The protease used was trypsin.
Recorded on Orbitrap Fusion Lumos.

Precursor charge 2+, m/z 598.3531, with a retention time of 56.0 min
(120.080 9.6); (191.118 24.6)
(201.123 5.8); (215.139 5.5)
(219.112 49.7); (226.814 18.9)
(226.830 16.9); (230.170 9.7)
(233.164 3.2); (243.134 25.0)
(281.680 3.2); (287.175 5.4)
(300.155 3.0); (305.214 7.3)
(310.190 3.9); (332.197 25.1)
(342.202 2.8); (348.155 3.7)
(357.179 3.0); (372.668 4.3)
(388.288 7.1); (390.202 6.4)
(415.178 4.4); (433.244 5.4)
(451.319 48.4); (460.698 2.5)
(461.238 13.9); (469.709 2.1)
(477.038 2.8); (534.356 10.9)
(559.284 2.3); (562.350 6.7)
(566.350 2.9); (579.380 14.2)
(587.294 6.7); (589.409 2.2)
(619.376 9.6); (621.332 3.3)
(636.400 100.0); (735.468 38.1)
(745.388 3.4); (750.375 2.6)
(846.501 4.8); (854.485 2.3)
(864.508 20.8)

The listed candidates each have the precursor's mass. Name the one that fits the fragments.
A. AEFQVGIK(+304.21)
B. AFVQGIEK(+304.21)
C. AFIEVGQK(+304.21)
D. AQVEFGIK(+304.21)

C, sequence AFIEVGQK(+304.21). Count the b and y ions that match: 3 for A, 3 for B, 9 for C and 2 for D.

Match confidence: 99%
Fragment assignments: 120.080: immonium F | 191.118: a2 | 215.139: IE-CO internal | 219.112: b2 | 243.134: IE internal | 305.214: intact tag | 332.197: b3 | 342.202: IEV internal | 390.202: FIE internal | 433.244: a4 | 451.319: y1 | 461.238: b4 | 562.350: y2-NH3 | 579.380: y2 | 619.376: y3-NH3 | 636.400: y3 | 735.468: y4 | 745.388: b7 | 846.501: y5-H2O | 864.508: y5